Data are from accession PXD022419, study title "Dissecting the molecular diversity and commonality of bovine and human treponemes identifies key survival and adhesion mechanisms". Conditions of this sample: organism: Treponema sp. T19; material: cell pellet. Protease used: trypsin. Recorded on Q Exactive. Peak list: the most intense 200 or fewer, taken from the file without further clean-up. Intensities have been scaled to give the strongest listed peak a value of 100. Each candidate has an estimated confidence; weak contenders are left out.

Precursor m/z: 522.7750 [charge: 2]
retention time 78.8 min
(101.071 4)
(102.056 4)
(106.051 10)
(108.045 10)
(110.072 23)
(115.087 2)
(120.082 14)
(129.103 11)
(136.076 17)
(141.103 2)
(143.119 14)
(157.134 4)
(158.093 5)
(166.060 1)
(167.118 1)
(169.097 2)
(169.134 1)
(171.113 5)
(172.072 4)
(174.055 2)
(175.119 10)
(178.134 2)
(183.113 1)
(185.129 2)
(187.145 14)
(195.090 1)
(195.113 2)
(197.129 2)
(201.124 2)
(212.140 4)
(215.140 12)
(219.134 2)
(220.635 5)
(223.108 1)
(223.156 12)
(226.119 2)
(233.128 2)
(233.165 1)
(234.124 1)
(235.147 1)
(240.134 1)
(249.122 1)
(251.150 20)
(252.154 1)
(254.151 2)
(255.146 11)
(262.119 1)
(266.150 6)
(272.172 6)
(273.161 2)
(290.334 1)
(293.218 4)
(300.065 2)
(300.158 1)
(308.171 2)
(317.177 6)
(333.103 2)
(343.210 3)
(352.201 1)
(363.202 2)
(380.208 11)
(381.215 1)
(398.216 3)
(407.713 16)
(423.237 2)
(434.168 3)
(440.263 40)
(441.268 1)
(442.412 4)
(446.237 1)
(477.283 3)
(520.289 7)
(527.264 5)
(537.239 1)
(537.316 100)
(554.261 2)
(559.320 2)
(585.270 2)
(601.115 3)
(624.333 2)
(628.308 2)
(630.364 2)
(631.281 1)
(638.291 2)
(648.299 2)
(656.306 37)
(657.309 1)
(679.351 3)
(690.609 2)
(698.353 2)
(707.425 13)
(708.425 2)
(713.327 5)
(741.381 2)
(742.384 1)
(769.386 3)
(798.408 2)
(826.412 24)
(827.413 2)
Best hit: HLFEELGIS [very high]
PTMs: none
Molecular formula: C48H73N11O15
Monoisotopic mass: 1043.5288 Da
Explained intensity: 29%
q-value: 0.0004
Protein match: Uncharacterized protein (HMPREF9195_01592, A0AA87TG80)
Position in protein: 742-750
Observed mass: 1043.535 Da
Assigned peaks: 106.051 = y1; 219.134 = y2; 251.150 = b2; 398.216 = b3; 527.264 = b4; 656.306 = b5; 769.386 = b6; 826.412 = b7; 201.124 = y2-H2O; 380.208 = b3-H2O; 638.291 = b5-H2O; 223.156 = a2; 628.308 = a5; 300.158 = int. ELG; 102.056 = imm E; 110.072 = imm H; 120.082 = imm F; 252.154 = b2 M+1; 381.215 = b3-H2O M+1; 657.309 = b5 M+1; 827.413 = b7 M+1
Likely also present: TLGNFDLVGIPPAPR, 3+, precursor 522.96. Ions: 175.119 = y1; 215.140 = b2; 272.172 = y2; 343.210 = y3; 440.263 = y4; 537.316 = y5; 648.299 = b6; 707.425 = y7